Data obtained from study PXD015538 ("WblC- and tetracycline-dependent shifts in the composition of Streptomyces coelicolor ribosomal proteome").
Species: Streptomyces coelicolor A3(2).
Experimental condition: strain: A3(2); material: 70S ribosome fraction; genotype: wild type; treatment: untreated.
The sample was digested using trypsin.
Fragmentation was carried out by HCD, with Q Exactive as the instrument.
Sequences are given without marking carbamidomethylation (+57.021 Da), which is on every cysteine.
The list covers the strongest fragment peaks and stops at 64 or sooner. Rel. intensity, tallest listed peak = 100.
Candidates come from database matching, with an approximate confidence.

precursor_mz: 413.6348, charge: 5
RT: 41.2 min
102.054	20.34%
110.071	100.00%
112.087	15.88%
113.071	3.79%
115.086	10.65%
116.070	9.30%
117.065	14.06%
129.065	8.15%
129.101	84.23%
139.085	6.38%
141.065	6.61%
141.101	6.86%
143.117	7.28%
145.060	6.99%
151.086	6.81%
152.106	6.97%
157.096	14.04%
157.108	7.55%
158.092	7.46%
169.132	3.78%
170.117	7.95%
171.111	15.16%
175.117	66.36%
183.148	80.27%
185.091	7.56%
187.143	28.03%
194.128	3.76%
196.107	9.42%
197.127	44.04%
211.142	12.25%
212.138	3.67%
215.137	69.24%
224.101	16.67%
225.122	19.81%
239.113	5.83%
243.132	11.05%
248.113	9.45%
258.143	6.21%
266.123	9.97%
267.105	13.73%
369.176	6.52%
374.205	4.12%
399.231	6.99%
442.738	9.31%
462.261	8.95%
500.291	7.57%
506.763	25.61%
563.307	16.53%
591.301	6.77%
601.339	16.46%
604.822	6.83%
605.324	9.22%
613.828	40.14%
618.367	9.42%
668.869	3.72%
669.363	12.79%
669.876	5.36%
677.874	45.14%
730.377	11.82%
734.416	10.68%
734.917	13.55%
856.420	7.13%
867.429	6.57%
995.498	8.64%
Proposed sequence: no reliable match
Observed mass: 2063.138 Da